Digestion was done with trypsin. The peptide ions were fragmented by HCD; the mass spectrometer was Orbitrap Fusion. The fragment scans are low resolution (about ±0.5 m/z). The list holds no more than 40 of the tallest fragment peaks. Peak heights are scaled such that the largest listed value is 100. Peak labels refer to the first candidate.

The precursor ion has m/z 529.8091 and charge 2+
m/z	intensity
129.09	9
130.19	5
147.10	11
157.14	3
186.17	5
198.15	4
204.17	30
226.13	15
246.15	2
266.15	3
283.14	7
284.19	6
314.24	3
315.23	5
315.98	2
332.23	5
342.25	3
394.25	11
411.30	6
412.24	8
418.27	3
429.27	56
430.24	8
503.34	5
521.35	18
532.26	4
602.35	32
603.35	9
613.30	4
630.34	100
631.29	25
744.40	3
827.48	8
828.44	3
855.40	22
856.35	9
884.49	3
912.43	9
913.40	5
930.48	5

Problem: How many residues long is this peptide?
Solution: Peptide length = 9 residues.

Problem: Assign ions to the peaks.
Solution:
y1	147.10
y2	204.17
y3	332.23
y4	429.27
b3	418.27
b4 2+	266.15
b5	630.34
b7	855.40
b8	912.43
y2-H2O	186.17
y3-H2O	314.24
y3-NH3	315.23
y4-H2O	411.30
y4-NH3	412.24
b5-NH3	613.30
a4	503.34
a5	602.35
a7	827.48
a1 or y1-H2O	129.09
y4 13C	430.24
b5 13C	631.29
b7 13C	856.35
b8 13C	913.40

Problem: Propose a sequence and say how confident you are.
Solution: RNFLVPQGK [99%]

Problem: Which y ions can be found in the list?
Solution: y1, y2, y3 and y4.